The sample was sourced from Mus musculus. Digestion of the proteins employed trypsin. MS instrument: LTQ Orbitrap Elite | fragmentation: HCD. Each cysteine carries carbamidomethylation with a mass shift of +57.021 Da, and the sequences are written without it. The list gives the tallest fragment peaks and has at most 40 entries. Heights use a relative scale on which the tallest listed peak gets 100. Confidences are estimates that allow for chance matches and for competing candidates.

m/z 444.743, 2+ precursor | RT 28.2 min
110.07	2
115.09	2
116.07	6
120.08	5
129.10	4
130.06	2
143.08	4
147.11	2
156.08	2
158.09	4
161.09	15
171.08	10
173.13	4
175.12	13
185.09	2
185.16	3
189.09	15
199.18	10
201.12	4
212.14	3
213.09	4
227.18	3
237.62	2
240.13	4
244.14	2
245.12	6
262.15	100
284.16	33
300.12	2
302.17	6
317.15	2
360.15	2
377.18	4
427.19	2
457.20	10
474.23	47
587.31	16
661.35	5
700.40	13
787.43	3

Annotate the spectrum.
y1 = 175.12 | y2 = 262.15 | y3 = 377.18 | y4 = 474.23 | y4++ = 237.62 | y5 = 587.31 | y6 = 700.40 | y7 = 787.43 | b2 = 189.09 | b3 = 302.17 | y1-NH3 = 158.09 | y2-H2O = 244.14 | y2-NH3 = 245.12 | y3-NH3 = 360.15 | y4-NH3 = 457.20 | b2-H2O = 171.08 | b3-H2O = 284.16 | a2 = 161.09 | int SL-CO = 173.13 | int PD-CO = 185.09 | int LI-CO = 199.18 | int SL = 201.12 | int PD = 213.09 | int LI = 227.18 | int PDS = 300.12

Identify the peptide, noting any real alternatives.
TSLIPDSR - 0.99

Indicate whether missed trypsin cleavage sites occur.
No.